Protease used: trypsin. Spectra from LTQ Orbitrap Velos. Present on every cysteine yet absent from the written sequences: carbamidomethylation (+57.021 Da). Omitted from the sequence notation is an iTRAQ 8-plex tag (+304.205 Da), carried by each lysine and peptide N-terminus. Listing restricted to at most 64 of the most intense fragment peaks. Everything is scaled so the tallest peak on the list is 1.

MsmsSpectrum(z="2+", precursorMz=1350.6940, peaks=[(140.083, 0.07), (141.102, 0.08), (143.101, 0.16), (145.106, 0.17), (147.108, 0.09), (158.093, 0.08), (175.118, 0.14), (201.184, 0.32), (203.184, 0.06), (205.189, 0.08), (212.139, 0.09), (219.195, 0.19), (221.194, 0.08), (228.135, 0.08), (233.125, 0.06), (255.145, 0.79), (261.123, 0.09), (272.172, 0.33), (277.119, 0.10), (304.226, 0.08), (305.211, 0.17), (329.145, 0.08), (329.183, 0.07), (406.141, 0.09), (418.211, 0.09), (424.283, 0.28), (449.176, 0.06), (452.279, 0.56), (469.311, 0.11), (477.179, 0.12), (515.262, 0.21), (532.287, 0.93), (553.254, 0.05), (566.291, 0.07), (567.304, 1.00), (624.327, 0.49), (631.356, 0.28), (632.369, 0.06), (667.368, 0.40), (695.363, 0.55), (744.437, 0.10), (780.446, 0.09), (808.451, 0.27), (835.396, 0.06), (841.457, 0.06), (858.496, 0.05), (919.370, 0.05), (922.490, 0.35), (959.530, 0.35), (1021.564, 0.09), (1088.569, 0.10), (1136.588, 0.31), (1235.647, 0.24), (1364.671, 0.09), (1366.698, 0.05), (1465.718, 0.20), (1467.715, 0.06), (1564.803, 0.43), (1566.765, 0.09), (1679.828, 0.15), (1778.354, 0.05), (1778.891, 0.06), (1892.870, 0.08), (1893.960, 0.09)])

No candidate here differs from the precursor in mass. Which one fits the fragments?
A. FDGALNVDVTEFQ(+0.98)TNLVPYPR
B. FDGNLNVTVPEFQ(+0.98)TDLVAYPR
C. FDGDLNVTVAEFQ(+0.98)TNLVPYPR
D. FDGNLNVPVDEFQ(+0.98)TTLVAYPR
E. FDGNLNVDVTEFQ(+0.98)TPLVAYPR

The answer is A.

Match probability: 95%
Fragment assignments: 175.118: y1, 272.172: y2, 532.287: y4, 631.356: y5, 744.437: y6, 858.496: y7, 959.530: y8, 1088.569: y9, 1364.671: y11, 1465.718: y12, 1564.803: y13, 1679.828: y14, 1778.891: y15, 452.279: b1, 567.304: b2, 624.327: b3, 695.363: b4, 808.451: b5, 922.490: b6, 1021.564: b7, 1136.588: b8, 1235.647: b9, 158.093: y1-NH3, 255.145: y2-NH3, 418.211: y3-NH3, 515.262: y4-NH3, 841.457: y7-NH3, 424.283: a1, 667.368: a4, 228.135: int LN, 261.123: int PY, 277.119: int EF, 329.145: int NVD, 329.183: int TNL, 305.211: whole tag